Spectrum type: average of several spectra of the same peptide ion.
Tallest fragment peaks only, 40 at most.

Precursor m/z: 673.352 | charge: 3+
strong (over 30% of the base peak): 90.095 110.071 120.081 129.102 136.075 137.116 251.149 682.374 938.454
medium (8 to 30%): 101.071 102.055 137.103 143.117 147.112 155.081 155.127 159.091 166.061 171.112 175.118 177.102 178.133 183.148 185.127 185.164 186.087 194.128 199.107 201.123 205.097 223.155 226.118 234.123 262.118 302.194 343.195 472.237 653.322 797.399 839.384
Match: VGTGR(+10)GDAVDIAVDPIEGTR(+10)
Conf.: fairly confident
Modified residues: a heavy SILAC label on R5 and a heavy SILAC label on R20
Elemental formula: C71[13C]12H140N18[15N]8O31
Theoretical neutral mass: 2017.0343 Da
Share of listed intensity explained: 28%
Cleavages seen: 7 of 19
Source protein: Fructose-1,6-bisphosphatase 1 class 2 (glpX, P0A9C9)
Position in protein: 72-91
Order not shown by the fragments: V1-D7, A8-D10, I11-V13, P15-I16, G18-T19
Matched peaks: {"682.374": "y(6)", "938.454": "b(10)", "129.102": "a(2)", "185.127": "y(1)", "102.055": "imm(E)", "343.195": "y(3)", "797.399": "y(7)", "653.322": "b(7)", "472.237": "y(4)"}

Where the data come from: Sample source (organism): Escherichia coli. For these spectra the fragmentation method was HCD.